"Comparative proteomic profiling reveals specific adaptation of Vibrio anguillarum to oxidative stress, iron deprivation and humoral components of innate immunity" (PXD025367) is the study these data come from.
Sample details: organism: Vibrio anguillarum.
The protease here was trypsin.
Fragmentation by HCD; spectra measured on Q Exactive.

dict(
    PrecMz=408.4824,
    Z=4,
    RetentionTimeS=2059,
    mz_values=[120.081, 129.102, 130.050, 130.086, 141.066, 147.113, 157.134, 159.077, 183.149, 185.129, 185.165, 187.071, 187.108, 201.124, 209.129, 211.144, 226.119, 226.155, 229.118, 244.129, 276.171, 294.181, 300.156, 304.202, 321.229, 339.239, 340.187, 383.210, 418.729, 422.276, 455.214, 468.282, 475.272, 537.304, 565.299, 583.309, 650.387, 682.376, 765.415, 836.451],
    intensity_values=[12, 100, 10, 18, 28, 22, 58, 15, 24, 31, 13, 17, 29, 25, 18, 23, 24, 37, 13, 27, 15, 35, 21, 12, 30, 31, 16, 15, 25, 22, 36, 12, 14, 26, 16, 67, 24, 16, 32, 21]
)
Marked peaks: y1 at 147.11, y2 at 294.18, y3 at 422.28, y4 at 537.30, y5 at 650.39, y6 at 765.42, y6^2 at 383.21, y7 at 836.45, y7^2 at 418.73, y8^2 at 475.27, b2 at 226.16, b3 at 339.24, b4 at 468.28, b5 at 583.31, b6 at 682.38, y1-H2O at 129.10, y1-NH3 at 130.09, y2-H2O at 276.17, b2-NH3 at 209.13, b3-H2O at 321.23, b5-H2O at 565.30, int LA-CO at 157.13, int AD-CO at 159.08, int PL-CO at 183.15, int LA at 185.13, int AD at 187.07, int DL-CO at 201.12, int PL at 211.14, int DL at 229.12, int DK at 244.13, int LAD at 300.16, int PLE at 340.19, int PLED at 455.21, imm F at 120.08
Leading candidate: KPLEDVLADLDKFK, probability 99%
Modifications: none
Elemental formula: C75H123N17O23
Precursor error: +1.7 ppm
Explained intensity: 89%
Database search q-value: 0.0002
Neutral mass: 1629.900 Da
Residues the ladder does not order: K1-P2